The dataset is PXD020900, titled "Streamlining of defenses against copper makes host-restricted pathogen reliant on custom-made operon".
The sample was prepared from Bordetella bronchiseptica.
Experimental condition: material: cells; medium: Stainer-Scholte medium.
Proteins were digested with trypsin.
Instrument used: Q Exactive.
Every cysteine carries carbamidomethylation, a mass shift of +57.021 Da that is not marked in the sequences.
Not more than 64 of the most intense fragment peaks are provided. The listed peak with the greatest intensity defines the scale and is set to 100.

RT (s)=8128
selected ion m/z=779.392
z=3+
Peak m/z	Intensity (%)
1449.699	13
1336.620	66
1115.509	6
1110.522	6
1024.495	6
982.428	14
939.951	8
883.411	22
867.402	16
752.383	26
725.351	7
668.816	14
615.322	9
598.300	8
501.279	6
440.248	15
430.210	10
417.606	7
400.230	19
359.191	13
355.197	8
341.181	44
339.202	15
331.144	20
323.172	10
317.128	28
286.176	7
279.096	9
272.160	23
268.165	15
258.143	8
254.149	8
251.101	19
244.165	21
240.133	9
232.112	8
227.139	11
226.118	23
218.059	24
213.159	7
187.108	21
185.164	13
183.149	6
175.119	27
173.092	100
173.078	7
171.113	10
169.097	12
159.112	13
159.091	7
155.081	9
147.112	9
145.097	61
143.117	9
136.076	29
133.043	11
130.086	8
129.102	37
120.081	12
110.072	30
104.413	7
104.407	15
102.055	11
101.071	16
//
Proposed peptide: TAVSVLGCVLPEKDDHNTPGAR [0.99]
Modified residues: only the fixed ones
Matched intensity: 78%
Cleavages seen: 15 of 21
Source protein: Citrate synthase (prpC, A0ABR4RIM4)
Protein positions: 123-144
Species: Bordetella bronchiseptica
Observed mass: 2335.154 Da
Stretches of unproven order: T1-A2, G7-V9, P11-E12, P19-A21
Assigned peaks: imm. E (102.055); imm. H (110.072); imm. C(cam) (133.043); internal-AV-CO (143.117); a2 (145.097); b2-H2O (155.081); internal-VS-CO (159.112); internal-VS-H2O (169.097); internal-AV (171.113); b2 (173.092); y1 (175.119); internal-VL-CO (185.164); internal-VS (187.108); internal-VL (213.159); internal-GC (218.059); internal-PGA (226.118); internal-EK-H2O (240.133); a3 (244.165); b3-H2O (254.149); internal-EK (258.143); internal-VSV-H2O (268.165); b3 (272.160); internal-VSV (286.176); internal-GCV (317.128); internal-LGC (331.144); b4-H2O (341.181); internal-PEK (355.197); b4 (359.191); y4 (400.230); internal-VLGC (430.210); b5-H2O (440.248); y5 (501.279); y6-NH3 (598.300); y6 (615.322); y12++ (668.816); y13++ (725.351); y7 (752.383); y8 (867.402); y16++ (883.411); y17++ (939.951); y9 (982.428); y19-NH3++ (1024.495); y10 (1110.522); y12 (1336.620); y13 (1449.699)